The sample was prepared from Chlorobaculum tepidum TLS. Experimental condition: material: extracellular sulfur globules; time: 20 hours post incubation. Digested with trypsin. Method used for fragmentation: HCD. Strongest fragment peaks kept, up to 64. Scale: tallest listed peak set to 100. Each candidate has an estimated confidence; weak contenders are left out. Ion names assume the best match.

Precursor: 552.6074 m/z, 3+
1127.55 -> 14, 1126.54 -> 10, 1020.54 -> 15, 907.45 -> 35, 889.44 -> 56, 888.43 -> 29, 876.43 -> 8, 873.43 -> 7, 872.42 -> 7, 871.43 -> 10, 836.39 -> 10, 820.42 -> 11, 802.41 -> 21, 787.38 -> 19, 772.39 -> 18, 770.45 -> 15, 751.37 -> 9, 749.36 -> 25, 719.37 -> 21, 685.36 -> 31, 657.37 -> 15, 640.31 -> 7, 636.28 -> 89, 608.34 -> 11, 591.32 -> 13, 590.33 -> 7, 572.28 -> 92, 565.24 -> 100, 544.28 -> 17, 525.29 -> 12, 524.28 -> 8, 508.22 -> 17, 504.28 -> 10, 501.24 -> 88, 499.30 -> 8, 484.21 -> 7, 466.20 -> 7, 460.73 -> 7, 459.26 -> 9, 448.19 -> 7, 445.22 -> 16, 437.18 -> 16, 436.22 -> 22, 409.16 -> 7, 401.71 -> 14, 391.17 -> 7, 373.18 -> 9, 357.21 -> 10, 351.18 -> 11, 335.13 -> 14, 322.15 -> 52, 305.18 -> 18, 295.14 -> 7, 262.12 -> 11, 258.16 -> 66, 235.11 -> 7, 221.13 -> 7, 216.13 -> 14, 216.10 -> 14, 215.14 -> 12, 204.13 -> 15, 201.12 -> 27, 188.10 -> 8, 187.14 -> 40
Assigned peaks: 322.15 is y2 +M(ox)R, 437.18 is y3 +D, 508.22 is y4 +A, 565.24 is y5 +G, 636.28 is y6 +A, 749.36 is y7 +L, 836.39 is y8 +S, 357.21 is b3 +KID, 504.28 is b4 +F, 591.32 is b5 +S, 719.37 is b6 +Q, 820.42 is b7 +T, 907.45 is b8 +S, 1020.54 is b9 +L, 258.16 is y2-CH4SO, 373.18 is y3-CH4SO, 501.24 is y5-CH4SO, 572.28 is y6-CH4SO, 685.36 is y7-CH4SO, 772.39 is y8-CH4SO, 351.18 is b6-H2O++, 802.41 is b7-H2O, 401.71 is b7-H2O++, 889.44 is b8-H2O, 445.22 is b8-H2O++, 188.10 is internal SQ-CO, 201.12 is internal SL, 216.10 is internal SQ, 235.11 is internal FS
Peptide candidates:
* KIDFSQTSLAGADM(ox)R [99%]
Precursor mass error: +1.1 ppm; Intensity explained: 68%; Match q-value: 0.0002; Species: Chlorobaculum tepidum; Neutral mass: 1654.800 Da; Residues the ladder does not order: K1-D3, M14-R15